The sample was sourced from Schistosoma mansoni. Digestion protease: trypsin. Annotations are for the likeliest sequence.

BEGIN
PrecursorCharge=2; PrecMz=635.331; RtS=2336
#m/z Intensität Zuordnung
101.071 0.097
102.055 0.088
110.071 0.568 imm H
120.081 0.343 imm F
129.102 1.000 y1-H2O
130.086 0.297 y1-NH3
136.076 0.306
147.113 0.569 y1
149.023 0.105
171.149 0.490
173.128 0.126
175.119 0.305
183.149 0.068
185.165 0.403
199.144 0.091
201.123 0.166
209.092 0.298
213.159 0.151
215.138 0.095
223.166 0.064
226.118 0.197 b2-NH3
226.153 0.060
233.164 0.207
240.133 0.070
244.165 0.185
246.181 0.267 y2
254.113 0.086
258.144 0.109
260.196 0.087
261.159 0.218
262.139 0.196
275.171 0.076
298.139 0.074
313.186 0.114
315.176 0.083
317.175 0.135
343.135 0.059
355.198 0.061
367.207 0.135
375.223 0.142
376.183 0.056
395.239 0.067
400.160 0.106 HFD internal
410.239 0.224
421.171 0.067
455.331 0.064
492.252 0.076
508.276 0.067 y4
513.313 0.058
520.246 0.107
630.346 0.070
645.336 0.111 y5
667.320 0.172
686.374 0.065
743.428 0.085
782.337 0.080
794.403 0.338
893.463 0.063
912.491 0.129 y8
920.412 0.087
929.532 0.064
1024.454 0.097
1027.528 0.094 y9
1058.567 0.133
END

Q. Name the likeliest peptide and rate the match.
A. NKDGPLHFDVK (almost certain)